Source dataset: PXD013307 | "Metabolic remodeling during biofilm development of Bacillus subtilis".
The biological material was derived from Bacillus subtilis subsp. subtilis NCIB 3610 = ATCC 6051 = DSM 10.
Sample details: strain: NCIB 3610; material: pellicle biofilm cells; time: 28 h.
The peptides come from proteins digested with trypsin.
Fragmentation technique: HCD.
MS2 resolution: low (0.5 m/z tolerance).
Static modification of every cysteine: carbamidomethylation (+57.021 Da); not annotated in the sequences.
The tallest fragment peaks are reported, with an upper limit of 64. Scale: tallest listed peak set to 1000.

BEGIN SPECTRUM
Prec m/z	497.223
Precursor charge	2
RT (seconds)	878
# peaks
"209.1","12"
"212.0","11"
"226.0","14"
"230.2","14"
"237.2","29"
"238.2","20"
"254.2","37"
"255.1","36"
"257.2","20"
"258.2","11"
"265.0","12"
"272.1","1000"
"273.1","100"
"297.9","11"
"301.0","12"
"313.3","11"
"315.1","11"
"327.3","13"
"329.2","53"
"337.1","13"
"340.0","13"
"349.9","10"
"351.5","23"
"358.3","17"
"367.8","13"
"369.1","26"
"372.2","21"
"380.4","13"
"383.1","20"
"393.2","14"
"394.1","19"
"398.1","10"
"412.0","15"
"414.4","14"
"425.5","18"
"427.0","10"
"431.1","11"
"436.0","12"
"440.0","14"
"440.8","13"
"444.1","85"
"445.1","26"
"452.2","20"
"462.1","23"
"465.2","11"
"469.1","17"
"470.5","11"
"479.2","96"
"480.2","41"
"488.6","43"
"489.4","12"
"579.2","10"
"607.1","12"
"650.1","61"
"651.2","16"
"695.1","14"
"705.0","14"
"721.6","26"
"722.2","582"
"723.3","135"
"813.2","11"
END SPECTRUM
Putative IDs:
#1 YDDGRDPR [90%]
Modified residues: none | Calculated monoisotopic mass: 992.4312 Da | Matched intensity: 59% | Bond coverage: 1 of 7 | Species: Bacillus subtilis | Stretches of unproven order: Y1-D6, P7-R8
Peak identities: 272.1 is y2, 722.2 is b6, 254.2 is y2-H2O, 369.1 is y3-H2O, 723.3 is b6 iso1